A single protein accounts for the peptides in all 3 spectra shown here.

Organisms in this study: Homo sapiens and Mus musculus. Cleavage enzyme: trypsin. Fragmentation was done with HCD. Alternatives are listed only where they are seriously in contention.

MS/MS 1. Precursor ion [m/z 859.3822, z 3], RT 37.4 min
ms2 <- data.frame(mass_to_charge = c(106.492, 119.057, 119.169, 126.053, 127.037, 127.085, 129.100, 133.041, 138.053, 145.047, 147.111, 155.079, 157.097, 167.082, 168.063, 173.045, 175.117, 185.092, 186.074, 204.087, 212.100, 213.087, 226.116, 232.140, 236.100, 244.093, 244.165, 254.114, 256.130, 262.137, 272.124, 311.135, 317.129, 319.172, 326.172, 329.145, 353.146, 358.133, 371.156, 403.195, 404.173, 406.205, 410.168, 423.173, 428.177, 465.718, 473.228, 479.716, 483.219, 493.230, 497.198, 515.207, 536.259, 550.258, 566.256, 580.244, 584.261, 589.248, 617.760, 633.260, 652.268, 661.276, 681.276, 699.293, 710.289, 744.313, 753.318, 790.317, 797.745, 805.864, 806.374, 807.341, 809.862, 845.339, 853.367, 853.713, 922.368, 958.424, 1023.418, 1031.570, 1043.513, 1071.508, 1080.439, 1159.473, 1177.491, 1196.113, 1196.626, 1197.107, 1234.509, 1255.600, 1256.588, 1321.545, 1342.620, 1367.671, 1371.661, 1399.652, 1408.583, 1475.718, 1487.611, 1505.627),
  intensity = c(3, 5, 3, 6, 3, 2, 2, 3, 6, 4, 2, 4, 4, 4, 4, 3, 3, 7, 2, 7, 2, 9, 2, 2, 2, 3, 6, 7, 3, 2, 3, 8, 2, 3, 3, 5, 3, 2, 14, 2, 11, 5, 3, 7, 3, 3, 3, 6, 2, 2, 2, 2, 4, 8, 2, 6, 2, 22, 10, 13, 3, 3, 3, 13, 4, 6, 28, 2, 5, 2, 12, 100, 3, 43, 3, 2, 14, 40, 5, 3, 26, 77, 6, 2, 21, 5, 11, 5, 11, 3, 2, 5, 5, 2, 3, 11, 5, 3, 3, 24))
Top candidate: RGVC[Carbamidomethyl]C[Carbamidomethyl]PDLLPSSGPGTDPC[Carbamidomethyl]GSSSGR, confident
Marked peaks:
y8 807.34
b9 1071.51
b7 845.34
b8 958.42
y16(2+) 753.32
a9 1043.51
y16 1505.63
y12(2+) 589.25
y12 1177.49
y9 922.37
internal-PGTD 371.16
b5 633.26
b13 1399.65
y13 1234.51
y8(2+) 404.17
y13(2+) 617.76
internal-PD 213.09
y6 550.26
internal-PSS-18 254.11
b7(2+) 423.17
internal-PS 185.09
b8(2+) 479.72
y11 1080.44
y12-18(2+) 580.24
y16-18(2+) 744.31
y14 1321.55
y10 1023.42
b12 1342.62
y15 1408.58
y4 406.21
internal-PSSG 329.15
internal-PS-18 167.08
internal-GV 157.10
y7 710.29
b9(2+) 536.26
b11 1255.60
b4 473.23
y14(2+) 661.28
y16-18 1487.61
internal-PGT 256.13
y1 175.12
y17(2+) 809.86
internal-PSS 272.12
internal-PDL 326.17
y14-18(2+) 652.27
y3 319.17
y2 232.14
y8-17 790.32
internal-PSSGPG 483.22
internal-GVC[Carbamidomethyl] 317.13
y12-18 1159.47
precursor-17(3+) 853.71

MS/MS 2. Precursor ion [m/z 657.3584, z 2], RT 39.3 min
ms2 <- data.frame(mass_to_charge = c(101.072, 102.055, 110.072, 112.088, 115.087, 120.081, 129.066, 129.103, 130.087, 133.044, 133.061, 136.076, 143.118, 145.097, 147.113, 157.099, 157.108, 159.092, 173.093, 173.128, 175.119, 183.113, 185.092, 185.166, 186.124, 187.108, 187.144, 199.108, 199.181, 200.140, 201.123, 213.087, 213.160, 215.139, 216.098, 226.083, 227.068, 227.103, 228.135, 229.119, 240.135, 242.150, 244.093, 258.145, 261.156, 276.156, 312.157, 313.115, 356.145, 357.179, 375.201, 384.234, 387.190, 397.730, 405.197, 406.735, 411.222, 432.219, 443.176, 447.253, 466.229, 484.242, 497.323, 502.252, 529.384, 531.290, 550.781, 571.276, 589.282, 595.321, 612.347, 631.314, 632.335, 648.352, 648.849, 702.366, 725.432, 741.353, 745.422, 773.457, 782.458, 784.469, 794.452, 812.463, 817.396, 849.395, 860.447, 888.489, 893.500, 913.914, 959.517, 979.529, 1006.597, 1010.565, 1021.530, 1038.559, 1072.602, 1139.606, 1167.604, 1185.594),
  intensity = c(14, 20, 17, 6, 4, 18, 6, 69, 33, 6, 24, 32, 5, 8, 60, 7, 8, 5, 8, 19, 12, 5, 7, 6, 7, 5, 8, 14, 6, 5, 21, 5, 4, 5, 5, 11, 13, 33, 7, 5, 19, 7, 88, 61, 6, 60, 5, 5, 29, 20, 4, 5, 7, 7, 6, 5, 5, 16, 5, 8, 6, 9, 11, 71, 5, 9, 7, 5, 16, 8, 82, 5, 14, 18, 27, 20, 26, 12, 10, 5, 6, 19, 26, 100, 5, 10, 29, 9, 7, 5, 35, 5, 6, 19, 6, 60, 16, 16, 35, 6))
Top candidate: RNLLDLSPEEK, confident
Marked peaks:
b7 812.46
b5 612.35
y4 502.25
y1-18 129.10
y2-18 258.15
y1 147.11
y2 276.16
b9 1038.56
b10 1167.60
internal-PE 227.10
y1-17 130.09
internal-PEE 356.15
precursor-17(2+) 648.85
b7-18 794.45
b6 725.43
internal-LS 201.12
imm E 102.06
y6 702.37
a7 784.47
a9 1010.57
internal-LS-28 173.13
precursor-18(2+) 648.35
y10-18 1139.61
y5 589.28
internal-PE-28 199.11
b4 497.32
y4-18 484.24
b5-17 595.32
internal-SP-28 157.10
internal-SP 185.09
b7-18(2+) 397.73
internal-NL 228.14
y3-18 387.19
imm R-17 112.09
b9-17 1021.53
y3 405.20
b7(2+) 406.74
b3 384.23
internal-NL-28 200.14
internal-LD 229.12
internal-LS-18 183.11
y7 817.40
y5-18 571.28
internal-SPEE 443.18
Further peaks fit a co-eluting peptide: DQIVDLTVGNNK (2+, m/z 658.35): b2 244.09, y2 261.16, b3 357.18, y3 375.20, y4 432.22, y5 531.29, y6 632.34, y7 745.42, y8 860.45, y9 959.52, y10 1072.60

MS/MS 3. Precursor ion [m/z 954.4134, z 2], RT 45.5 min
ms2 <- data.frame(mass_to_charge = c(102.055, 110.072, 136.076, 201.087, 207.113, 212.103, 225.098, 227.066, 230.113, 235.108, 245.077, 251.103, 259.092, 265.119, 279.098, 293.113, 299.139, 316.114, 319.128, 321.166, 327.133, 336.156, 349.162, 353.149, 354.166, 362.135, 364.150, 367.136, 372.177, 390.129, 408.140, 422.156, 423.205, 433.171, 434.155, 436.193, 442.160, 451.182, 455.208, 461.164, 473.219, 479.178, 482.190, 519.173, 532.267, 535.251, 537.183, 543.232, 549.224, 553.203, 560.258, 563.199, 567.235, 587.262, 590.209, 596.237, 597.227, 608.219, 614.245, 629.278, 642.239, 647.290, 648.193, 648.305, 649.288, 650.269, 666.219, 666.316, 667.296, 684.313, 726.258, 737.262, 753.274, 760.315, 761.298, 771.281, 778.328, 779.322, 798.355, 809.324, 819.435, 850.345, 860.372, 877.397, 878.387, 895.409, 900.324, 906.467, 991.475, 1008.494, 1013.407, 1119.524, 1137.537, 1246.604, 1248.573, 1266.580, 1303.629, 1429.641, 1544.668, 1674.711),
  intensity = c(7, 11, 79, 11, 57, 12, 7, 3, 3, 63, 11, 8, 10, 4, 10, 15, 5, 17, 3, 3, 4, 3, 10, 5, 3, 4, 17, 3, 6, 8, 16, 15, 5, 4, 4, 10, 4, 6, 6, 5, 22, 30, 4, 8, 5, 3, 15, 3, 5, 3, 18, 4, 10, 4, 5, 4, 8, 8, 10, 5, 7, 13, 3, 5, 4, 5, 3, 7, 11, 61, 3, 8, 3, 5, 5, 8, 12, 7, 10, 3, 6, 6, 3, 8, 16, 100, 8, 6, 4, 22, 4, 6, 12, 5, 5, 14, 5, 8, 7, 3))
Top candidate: YAEDYEELPNPNHSMV, confident
Marked peaks:
y8 895.41
imm Y 136.08
b2 235.11
y6 684.31
a2 207.11
b4 479.18
y9 1008.49
y4 473.22
internal-PNPNH 560.26
b3 364.15
internal-AED 316.11
y8-17 878.39
internal-EDY 408.14
internal-YE 293.11
internal-YEE 422.16
internal-EDYE 537.18
y11 1266.58
internal-PNPNHS 647.29
internal-PN 212.10
y10 1137.54
imm H 110.07
internal-AE 201.09
internal-ED 245.08
a5 614.25
internal-EE 259.09
internal-DY 279.10
y7 798.36
internal-PNHSM 567.24
internal-PNH 349.16
internal-PNHS 436.19
internal-DY-28 251.10
y8-18 877.40
internal-EDY-18 390.13
b7 900.32
y12 1429.64
b6 771.28
b5 642.24
imm E 102.06
y13 1544.67
internal-HS 225.10
internal-EEL 372.18
y4-18 455.21
a4 451.18
y10-18 1119.52
y11-18 1248.57
b4-18 461.16
y5 587.26
b8 1013.41
y9-17 991.48
internal-YE-28 265.12
internal-ED-18 227.07
internal-EEL-18 354.17
y3 336.16
b6-18 753.27

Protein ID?
5,6-dihydroxyindole-2-carboxylic acid oxidase (Tyrp1, P07147, Mus musculus).

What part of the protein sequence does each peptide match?
RGVCCPDLLPSSGPGTDPCGSSSGR (38-62), RNLLDLSPEEK (131-141), YAEDYEELPNPNHSMV (522-537).

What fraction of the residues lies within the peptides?
Coverage: 52 of 537 residues, 10%.